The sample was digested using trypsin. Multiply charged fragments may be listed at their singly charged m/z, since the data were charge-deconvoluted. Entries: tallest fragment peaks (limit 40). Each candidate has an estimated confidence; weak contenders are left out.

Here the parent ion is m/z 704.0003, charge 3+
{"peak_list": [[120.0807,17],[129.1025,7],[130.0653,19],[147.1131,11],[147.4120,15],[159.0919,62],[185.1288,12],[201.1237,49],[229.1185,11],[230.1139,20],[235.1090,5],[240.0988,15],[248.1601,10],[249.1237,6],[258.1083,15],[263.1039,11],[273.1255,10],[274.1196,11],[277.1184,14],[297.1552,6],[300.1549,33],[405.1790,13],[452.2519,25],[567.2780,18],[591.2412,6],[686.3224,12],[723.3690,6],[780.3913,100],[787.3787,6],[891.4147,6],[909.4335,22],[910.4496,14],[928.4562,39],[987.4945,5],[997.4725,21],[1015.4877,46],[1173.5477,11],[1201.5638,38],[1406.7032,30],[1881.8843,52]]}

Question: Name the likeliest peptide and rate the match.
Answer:
1. DLWDRIESWEGGVDGFTK	99%

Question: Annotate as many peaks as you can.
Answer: 120.0807 (imm F) | 129.1025 (y1-H2O) | 147.1131 (y1) | 159.0919 (imm W) | 201.1237 (a2) | 229.1185 (b2) | 248.1601 (y2) | 249.1237 (FT internal) | 274.1196 (SW internal) | 452.2519 (y4) | 567.2780 (y5) | 686.3224 (b5) | 723.3690 (y7) | 780.3913 (y8) | 891.4147 (y9-H2O) | 909.4335 (y9) | 910.4496 (b7-H2O) | 928.4562 (b7) | 987.4945 (a8) | 997.4725 (b8-H2O) | 1015.4877 (b8) | 1201.5638 (b9) | 1881.8843 (y16)